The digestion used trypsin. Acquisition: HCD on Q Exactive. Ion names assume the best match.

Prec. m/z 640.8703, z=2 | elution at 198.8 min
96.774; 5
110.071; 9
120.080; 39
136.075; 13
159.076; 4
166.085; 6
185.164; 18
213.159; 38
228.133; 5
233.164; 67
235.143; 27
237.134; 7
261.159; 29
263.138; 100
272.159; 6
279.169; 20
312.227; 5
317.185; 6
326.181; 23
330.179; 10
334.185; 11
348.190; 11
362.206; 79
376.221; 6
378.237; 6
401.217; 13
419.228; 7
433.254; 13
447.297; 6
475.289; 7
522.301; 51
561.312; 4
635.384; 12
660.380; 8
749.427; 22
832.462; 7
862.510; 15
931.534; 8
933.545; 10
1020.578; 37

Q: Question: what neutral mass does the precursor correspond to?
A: Taking the proton mass 1.00728 off the m/z and then multiplying by 2 gives 1279.726 Da.

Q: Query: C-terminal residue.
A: It is alanine (A).

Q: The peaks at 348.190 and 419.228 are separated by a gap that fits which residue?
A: gap=71.038; residue=alanine (A); residue mass=71.037

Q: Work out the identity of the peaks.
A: 326.181 is y(3)+ +HVA, 522.301 is y(5)+ +PV, 635.384 is y(6)+ +L, 749.427 is y(7)+ +N, 862.510 is y(8)+ +L, 933.545 is y(9)+ +A, 1020.578 is y(10)+ +S, 261.159 is b(2)+ +LF, 348.190 is b(3)+ +S, 419.228 is b(4)+ +A, 330.179 is b(3)-H2O+, 401.217 is b(4)-H2O+, 233.164 is a(2)+, 159.076 is int SA, 228.133 is int LN, 237.134 is int VH, 272.159 is int SAL, 334.185 is int PVH, 433.254 is int PVHV, 110.071 is imm(H), 120.080 is imm(F)

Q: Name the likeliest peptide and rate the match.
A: LFSALNLPVHVA (prob. 99%)

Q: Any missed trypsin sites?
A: None.

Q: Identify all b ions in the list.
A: b2, b3 and b4.

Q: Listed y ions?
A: y3, y5, y6, y7, y8, y9 and y10.

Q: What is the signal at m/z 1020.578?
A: m/z 1020.578 is due to y(10)+, that is, the last 10 residues (SALNLPVHVA), charge 1+.